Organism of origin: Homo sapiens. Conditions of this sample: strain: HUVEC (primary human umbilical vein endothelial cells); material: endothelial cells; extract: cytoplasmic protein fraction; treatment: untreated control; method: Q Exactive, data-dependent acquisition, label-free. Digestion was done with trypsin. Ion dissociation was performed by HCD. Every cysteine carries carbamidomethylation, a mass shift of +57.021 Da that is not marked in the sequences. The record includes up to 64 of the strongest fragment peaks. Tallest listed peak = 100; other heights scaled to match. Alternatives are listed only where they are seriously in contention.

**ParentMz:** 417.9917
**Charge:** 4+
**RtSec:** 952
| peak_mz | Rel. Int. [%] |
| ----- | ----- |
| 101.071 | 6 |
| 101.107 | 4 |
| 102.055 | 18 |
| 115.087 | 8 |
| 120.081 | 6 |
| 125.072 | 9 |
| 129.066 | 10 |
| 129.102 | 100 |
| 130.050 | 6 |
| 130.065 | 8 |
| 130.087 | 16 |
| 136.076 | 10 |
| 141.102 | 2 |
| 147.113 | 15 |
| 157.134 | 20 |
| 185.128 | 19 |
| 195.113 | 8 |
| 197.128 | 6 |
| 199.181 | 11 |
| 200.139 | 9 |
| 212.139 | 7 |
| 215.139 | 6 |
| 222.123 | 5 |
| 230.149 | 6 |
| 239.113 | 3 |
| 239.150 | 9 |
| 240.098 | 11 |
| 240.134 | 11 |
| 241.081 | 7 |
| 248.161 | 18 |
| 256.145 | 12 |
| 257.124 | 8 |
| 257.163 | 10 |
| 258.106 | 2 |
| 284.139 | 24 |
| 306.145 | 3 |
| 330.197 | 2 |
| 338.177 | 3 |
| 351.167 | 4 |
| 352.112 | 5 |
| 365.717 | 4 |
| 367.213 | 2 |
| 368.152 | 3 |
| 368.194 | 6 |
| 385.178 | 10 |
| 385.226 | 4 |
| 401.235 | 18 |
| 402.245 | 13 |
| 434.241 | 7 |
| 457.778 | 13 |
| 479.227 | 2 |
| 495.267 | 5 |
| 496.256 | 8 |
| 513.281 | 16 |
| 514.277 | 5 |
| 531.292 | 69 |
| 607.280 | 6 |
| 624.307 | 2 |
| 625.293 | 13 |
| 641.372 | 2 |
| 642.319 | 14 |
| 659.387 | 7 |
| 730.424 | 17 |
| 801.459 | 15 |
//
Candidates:
* KQQQEILAAKPWTK: high, 99%
Modifications: none | Chemical formula: C76H125N21O21 | Theoretical neutral mass: 1667.9359 Da | Precursor error: +1.1 ppm | Intensity explained: 75% | Cleavages seen: 11 of 13 | Protein match: COP9 signalosome complex subunit 5 (COPS5, Q92905) | Protein positions: 34-47 | Taxon: Homo sapiens
Fragment ions:
y1-H2O	129.10
y4	531.29
int(PW)	284.14
int(LA-CO)	157.13
int(LA)	185.13
y2	248.16
y7++	401.24
imm. E	102.06
y6	730.42
b4	513.28
y1-NH3	130.09
y1	147.11
y7	801.46
b5	642.32
b5-NH3	625.29
y8++	457.78
int(PW-CO)	256.15
b2-NH3	240.13
b2	257.16
int(AK)	200.14
b2-H2O	239.15
b4-NH3	496.26
int(QQ)	257.12
y3	434.24
y5	659.39
b3-NH3	368.19
b2-H2O++	120.08
y2-H2O	230.15
imm. Q	101.07
b4-H2O	495.27
a1	101.11
y6++	365.72
y5++	330.20
y5-H2O	641.37
b3-H2O	367.21
b5-H2O	624.31